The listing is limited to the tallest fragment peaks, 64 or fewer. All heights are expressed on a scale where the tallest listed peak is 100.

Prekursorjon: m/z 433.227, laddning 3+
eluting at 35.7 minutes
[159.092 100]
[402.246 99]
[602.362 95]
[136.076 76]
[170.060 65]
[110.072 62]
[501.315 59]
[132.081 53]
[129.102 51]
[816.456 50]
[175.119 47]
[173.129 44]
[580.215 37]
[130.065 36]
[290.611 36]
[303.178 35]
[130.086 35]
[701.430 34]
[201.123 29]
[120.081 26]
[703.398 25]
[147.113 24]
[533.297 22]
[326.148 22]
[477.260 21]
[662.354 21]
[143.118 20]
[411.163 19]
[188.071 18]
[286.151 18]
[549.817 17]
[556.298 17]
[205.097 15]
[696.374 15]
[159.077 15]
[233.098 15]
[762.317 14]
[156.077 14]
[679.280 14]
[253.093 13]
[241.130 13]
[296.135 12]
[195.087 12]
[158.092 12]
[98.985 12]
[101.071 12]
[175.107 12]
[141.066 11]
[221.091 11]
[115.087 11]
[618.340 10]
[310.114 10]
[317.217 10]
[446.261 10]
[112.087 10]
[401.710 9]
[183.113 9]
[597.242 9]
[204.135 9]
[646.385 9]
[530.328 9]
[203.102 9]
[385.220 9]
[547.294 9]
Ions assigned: 175.119 y1+, 303.178 y2+, 402.246 y3+, 501.315 y4+, 602.362 y5+, 701.430 y6+, 816.456 y7+, 477.260 y8++, 556.298 y10++, 597.242 b5+, 158.092 y1-NH3+, 286.151 y2-NH3+, 385.220 y3-NH3+, 547.294 y10-H2O++, 580.215 b5-NH3+, 290.611 b5-NH3++, 679.280 b6-NH3+, 141.066 int(TG-H2O), 159.077 int(TG), 173.129 int(VT-CO), 183.113 int(VT-H2O), 195.087 int(GH), 201.123 int(VT), 253.093 int(HN(+0.98)), 296.135 int(TGH), 310.114 int(GHN(+0.98)), 411.163 int(TGHN(+0.98)), 101.071 imm(Q), 110.072 imm(H), 112.087 imm(R-NH3), 159.092 imm(W)
Assignment: WTGHN(+0.98)VTVVQR
Probability: 0.99
Molecular formula: C57H88N18O17; Calculated mass: 1296.6575 Da; Explained intensity: 57%; Bonds covered: 9 of 10; Neutral mass: 1296.659 Da

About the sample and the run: Species of origin: Homo sapiens. Recorded for this sample: material: lung tissue; clinical group: adjacent non-malignant lung tissue; method: nanoLC-MS/MS, Q Exactive Plus, data-dependent, label-free. Proteolysis: trypsin. Fragment ions were generated by HCD.